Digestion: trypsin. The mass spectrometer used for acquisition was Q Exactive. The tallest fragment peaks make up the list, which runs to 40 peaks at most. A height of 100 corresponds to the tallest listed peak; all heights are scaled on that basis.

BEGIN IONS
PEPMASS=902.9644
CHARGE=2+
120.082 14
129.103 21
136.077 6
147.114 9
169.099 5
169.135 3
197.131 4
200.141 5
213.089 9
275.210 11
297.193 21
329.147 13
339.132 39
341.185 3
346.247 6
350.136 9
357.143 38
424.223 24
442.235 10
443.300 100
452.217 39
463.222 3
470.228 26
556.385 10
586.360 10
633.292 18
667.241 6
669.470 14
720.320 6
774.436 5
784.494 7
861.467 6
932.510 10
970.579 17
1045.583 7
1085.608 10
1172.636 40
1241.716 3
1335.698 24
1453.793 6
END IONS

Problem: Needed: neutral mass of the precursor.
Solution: In daltons, 1803.914, from (m/z − 1.00728) × 2.

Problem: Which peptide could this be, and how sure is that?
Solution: [Gln->pyro-Glu]-QTGSLYSDWDLLPAKK [confident]

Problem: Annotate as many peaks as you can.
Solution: 129.103 is y1-18 | 136.077 is immonium Y | 147.114 is y1 | 169.099 is internal-PA | 200.141 is internal-AK | 213.089 is b2 | 275.210 is y2 | 297.193 is internal-PAK | 329.147 is a4 | 339.132 is b4-18 | 346.247 is y3 | 357.143 is b4 | 442.235 is a5 | 443.300 is y4 | 452.217 is b5-18 | 470.228 is b5 | 556.385 is y5 | 633.292 is b6 | 669.470 is y6 | 720.320 is b7 | 784.494 is y7 | 970.579 is y8 | 1085.608 is y9 | 1172.636 is y10 | 1335.698 is y11

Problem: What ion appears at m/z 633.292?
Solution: m/z 633.292 is b6: the first 6 residues (QTGSLY), charge 1+.

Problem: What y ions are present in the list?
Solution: y1, y2, y3, y4, y5, y6, y7, y8, y9, y10 and y11.